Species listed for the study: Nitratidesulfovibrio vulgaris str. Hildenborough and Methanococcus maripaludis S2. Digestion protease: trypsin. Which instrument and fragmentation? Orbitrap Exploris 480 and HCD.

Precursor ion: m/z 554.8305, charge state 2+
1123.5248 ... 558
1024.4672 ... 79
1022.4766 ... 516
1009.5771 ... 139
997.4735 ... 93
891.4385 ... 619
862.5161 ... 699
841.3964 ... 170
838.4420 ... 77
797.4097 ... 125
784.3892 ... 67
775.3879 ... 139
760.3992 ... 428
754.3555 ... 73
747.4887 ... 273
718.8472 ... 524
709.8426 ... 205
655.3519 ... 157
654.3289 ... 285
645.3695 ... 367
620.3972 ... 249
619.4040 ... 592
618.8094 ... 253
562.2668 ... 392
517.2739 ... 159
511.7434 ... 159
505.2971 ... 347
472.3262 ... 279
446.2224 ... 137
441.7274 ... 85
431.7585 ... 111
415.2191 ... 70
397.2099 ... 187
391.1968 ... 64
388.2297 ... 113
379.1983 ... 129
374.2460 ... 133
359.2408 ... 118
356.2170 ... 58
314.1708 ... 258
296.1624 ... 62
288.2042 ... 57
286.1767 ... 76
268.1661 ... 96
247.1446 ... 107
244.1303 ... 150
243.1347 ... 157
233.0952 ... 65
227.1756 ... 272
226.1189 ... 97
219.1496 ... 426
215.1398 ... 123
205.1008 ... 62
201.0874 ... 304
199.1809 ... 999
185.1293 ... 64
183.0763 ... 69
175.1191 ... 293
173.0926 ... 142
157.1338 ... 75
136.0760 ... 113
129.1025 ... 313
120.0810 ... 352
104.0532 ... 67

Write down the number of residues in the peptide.
Residue count: 9.

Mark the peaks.
y1 +R: 175.1191
y2 +I: 288.2042
y3 +A: 359.2408
y4 +L: 472.3262
y6 +KF: 747.4887
y6++: 374.2460
y7 +D: 862.5161
y7++: 431.7585
y8 +F: 1009.5771
y8++: 505.2971
b2 +VF: 247.1446
a2: 219.1496
int FDK: 391.1968
F immonium: 120.0810

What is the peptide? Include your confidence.
1. VFDKFLAIR | 0.99
Likely interfering peptide: IIEALTMMDKENVR, 3+, precursor 554.96. Ions: b2 227.1756, b3 356.2170, y3 388.2297, y4 517.2739, y5 645.3695, y6 760.3992, y7 891.4385, y8 1022.4766, y9 1123.5248